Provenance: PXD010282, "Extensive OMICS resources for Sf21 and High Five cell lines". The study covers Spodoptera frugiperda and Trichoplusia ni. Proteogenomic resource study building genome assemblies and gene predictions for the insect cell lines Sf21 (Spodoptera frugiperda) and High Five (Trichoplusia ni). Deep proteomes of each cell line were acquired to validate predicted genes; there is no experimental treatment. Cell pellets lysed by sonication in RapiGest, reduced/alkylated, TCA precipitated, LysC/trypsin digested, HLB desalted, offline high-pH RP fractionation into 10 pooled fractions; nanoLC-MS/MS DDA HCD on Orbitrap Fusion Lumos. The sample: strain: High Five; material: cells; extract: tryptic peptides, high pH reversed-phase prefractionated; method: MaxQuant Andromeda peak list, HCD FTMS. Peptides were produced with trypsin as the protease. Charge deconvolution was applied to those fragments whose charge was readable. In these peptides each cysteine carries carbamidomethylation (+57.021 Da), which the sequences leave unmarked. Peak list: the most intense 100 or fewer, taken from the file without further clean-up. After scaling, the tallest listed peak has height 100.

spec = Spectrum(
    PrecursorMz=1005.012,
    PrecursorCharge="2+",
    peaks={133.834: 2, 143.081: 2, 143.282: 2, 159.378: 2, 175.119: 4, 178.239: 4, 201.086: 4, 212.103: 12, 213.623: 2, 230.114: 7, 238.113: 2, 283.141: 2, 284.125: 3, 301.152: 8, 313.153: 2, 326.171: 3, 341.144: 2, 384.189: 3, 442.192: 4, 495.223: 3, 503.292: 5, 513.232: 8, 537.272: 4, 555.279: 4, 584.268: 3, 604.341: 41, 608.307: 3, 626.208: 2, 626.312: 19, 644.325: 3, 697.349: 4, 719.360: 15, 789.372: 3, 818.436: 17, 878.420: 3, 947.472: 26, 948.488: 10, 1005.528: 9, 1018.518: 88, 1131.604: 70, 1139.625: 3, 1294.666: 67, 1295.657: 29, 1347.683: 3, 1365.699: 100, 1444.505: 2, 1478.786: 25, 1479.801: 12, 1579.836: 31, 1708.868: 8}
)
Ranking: {"ASAAETLAYLAEVDTSLQR": 0.99}
Mods: none; Calculated monoisotopic mass: 2008.0113 Da; Explained intensity: 84%; Cleavages seen: 14 of 18; Precursor neutral mass: 2008.009 Da; Order taken from the database: A1-A3, S16-Q18
Interpreted peaks: 175.119 is y1, 503.292 is y4, 604.341 is y5, 719.360 is y6, 818.436 is y7, 947.472 is y8, 1018.518 is y9, 1131.604 is y10, 1294.666 is y11, 1365.699 is y12, 1478.786 is y13, 1579.836 is y14, 1708.868 is y15, 230.114 is b3, 301.152 is b4, 644.325 is b7, 878.420 is b9, 1347.683 is y12-H2O, 212.103 is b3-H2O, 283.141 is b4-H2O, 513.232 is b6-H2O, 626.312 is b7-H2O, 697.349 is b8-H2O, 143.081 is int. AA, 201.086 is int. AE, 1479.801 is y13 iso1